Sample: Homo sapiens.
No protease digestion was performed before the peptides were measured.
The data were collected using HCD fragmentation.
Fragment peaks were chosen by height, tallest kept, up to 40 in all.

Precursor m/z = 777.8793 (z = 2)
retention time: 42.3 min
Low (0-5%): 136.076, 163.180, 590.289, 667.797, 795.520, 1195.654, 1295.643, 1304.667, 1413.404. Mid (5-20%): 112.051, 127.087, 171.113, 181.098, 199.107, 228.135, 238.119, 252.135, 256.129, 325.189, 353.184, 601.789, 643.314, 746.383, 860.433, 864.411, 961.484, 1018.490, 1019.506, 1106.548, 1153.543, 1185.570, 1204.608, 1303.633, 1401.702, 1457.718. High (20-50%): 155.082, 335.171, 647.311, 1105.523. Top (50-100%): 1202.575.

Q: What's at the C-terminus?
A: That is proline (P).

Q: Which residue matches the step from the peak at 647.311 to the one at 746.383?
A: The gap amounts to 99.072; the matching residue is valine (V) at residue mass 99.068.

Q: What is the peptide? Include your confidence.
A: PGPTPSGTNVGSSGRSP (prob. 99%)

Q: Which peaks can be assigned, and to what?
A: 590.289 -> y6 | 647.311 -> y7 | 746.383 -> y8 | 860.433 -> y9 | 961.484 -> y10 | 1018.490 -> y11 | 1105.523 -> y12 | 1202.575 -> y13 | 601.789 -> y13(2+) | 1303.633 -> y14 | 1457.718 -> y16 | 155.082 -> b2 | 252.135 -> b3 | 353.184 -> b4 | 1185.570 -> y13-17 | 643.314 -> y14-18(2+) | 335.171 -> b4-18 | 127.087 -> a2 | 325.189 -> a4 | 171.113 -> internal PT-28 | 181.098 -> internal PT-18 | 199.107 -> internal PT | 238.119 -> internal GPT-18 | 256.129 -> internal GPT